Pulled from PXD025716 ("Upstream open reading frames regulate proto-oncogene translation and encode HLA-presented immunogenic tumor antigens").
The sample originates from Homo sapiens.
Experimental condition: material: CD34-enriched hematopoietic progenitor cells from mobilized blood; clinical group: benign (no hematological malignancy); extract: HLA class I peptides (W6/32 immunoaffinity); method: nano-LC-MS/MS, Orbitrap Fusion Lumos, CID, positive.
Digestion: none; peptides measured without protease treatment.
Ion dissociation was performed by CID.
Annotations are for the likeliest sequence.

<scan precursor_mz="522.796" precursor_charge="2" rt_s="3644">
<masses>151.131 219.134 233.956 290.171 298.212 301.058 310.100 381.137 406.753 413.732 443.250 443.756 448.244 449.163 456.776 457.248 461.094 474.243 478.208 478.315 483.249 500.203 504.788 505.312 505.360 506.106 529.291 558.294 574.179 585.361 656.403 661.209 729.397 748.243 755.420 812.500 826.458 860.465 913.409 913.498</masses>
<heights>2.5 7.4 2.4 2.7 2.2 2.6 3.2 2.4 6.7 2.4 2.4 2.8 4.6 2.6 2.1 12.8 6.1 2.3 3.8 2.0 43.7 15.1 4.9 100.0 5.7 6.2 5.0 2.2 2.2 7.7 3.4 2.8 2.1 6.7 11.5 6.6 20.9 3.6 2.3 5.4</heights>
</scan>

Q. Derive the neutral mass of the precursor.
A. Computed: 1043.577 Da. Method: (m/z − 1.00728) × 2.

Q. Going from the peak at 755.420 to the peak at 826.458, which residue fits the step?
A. Gap of 71.038 observed, consistent with residue mass 71.037 for alanine (A).

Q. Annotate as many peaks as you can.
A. y2 = 219.134, y3 = 290.171, y7 = 860.465, b6 = 755.420, b7 = 826.458, b7++ = 413.732, b8++ = 457.248, b8-H2O++ = 448.244

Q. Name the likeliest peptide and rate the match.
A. ALWREVASL
Confidence: 99%

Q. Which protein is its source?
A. Heat shock factor protein 1 (HSF1, Q00613), residues 167 to 175.

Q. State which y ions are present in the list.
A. y2, y3 and y7.

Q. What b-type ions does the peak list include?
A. b6, b7 and b8.

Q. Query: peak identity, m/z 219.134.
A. m/z 219.134, ion y2, the last 2 residues (SL), charge 1+.